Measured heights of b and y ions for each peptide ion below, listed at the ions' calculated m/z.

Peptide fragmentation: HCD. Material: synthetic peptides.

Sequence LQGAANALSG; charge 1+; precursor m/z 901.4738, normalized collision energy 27
163.0713 1 y2
242.1499 19 b2
276.1554 5 y3
299.1714 38 b3
347.1925 2 y4
370.2085 40 b4
441.2456 28 b5
461.2354 8 y5
532.2725 9 y6
555.2885 29 b6
603.3097 2 y7
626.3256 100 b7
660.3311 23 y8
739.4097 58 b8
788.3897 6 y9
826.4418 18 b9

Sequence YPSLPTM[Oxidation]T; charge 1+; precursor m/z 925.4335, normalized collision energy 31
261.1234 10 b2
267.1009 27 y2
348.1554 18 b3
368.1486 14 y3
461.2395 12 b4
465.2014 100 y4
558.2922 3 b5
578.2854 11 y5
659.3399 3 b6
762.3702 6 y7
806.3753 1 b7

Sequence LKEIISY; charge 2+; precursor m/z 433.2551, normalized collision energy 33
182.0812 100 y1
242.1863 15 b2
269.1132 64 y2
342.7182 2 b6 2+
371.2289 29 b3
382.1973 1 y3
484.3130 24 b4
597.3970 4 b5
684.4291 2 b6
752.4189 3 y6

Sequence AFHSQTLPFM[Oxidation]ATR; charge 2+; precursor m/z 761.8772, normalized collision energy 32
175.1190 25 y1
347.2037 4 y3
356.1717 100 b3
443.2037 29 b4
571.2623 14 b5
652.8244 69 y11 2+
672.3100 16 b6
726.3586 4 y12 2+
738.3604 79 y6
785.3940 25 b7
851.4444 28 y7
952.4921 43 y8
1080.5507 28 y9
1167.5826 71 y10

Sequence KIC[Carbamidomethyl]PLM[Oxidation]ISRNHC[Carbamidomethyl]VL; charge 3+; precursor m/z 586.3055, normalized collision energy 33
132.1019 48 y1
231.1703 29 y2
242.1863 26 b2
306.6805 3 b5 2+
380.1982 10 b6 2+
391.2010 16 y3
402.2169 26 b3
499.2697 10 b4
528.2599 10 y4
558.3068 6 b9 2+
573.2814 3 y9 2+
612.3538 13 b5
615.3283 19 b10 2+
678.3497 39 y11 2+
683.8577 100 b11 2+
758.3651 39 y12 2+
759.3892 16 b6
763.8730 23 b12 2+
814.9071 13 y13 2+
885.4360 16 y7
998.5200 13 y8
1145.5554 3 y9

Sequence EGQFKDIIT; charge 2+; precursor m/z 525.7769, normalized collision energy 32
120.0655 82 y1
233.1496 11 y2
315.1299 14 b3
462.1983 7 b4
589.3555 5 y5
590.2933 5 b5
705.3203 43 b6
736.4240 6 y6
818.4043 100 b7
931.4883 12 b8

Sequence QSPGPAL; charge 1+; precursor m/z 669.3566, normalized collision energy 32
203.1390 1 y2
216.0979 2 b2
300.1918 28 y3
357.2133 10 y4
454.2660 100 y5
541.2980 3 y6

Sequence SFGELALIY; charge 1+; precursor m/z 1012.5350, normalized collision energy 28
182.0812 2 y1
235.1077 6 b2
292.1292 5 b3
295.1652 9 y2
408.2493 2 y3
421.1718 23 b4
534.2559 23 b5
605.2930 76 b6
718.3770 100 b7
831.4611 27 b8

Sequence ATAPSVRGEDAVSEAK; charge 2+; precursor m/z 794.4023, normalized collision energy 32
147.1128 50 y1
173.0921 11 b2
218.1499 100 y2
244.1292 2 b3
347.1925 16 y3
434.2245 56 y4
435.2274 4 b9 2+
492.7409 4 b10 2+
528.2595 11 b11 2+
533.2930 8 y5
577.7936 5 b12 2+
604.3301 30 y6
621.3097 6 b13 2+
672.8413 51 y13 2+
683.3835 10 b7
685.8309 2 b14 2+
708.3599 24 y14 2+
719.3570 5 y7
721.3495 1 b15 2+
758.8837 11 y15 2+
869.4476 7 b9
905.4211 7 y9
984.4745 73 b10
1055.5116 42 b11
1061.5222 2 y10
1154.5801 47 b12
1241.6121 19 b13
1247.6227 3 y12
1344.6754 20 y13
1370.6547 74 b14
1415.7125 5 y14
1441.6918 28 b15

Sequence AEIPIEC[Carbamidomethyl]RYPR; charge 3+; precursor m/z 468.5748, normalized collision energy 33
175.1190 3 y1
201.0870 23 b2
272.1717 2 y2
376.1870 8 y5 2+
435.2350 1 y3
440.7083 3 y6 2+
497.2504 7 y7 2+
545.7767 100 y8 2+
602.3188 23 y9 2+
666.8401 3 y10 2+

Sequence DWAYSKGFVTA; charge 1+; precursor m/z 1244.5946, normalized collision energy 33
191.1026 2 y2
302.1135 66 b2
373.1506 100 b3
536.2140 16 b4
622.3559 23 y6
623.2460 10 b5
709.3879 16 y7
751.3409 3 b6
808.3624 22 b7
872.4512 5 y8
943.4883 2 y9
955.4308 15 b8
1054.4993 6 b9
1129.5676 2 y10
1155.5470 2 b10

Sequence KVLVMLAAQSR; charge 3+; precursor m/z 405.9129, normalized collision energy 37
175.1190 63 y1
228.1707 2 b2
262.1510 19 y2
341.2547 8 b3
390.2096 37 y3
440.3231 29 b4
461.2467 81 y4
532.2838 100 y5
571.3636 28 b5
645.3679 26 y6
684.4477 8 b6

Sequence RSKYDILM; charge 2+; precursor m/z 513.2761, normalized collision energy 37
150.0583 20 y1
244.1404 2 b2
263.1424 12 y2
325.6665 29 b5 2+
372.2354 4 b3
382.2085 23 b6 2+
535.2987 8 b4
650.3256 100 b5
763.4097 37 b6
876.4938 4 b7

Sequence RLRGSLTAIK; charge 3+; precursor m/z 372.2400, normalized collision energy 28
147.1128 22 y1
260.1969 3 y2
342.2192 3 b6 2+
392.7430 26 b7 2+
428.2616 100 b8 2+
432.2816 2 y4
484.8036 28 b9 2+
855.5159 9 b8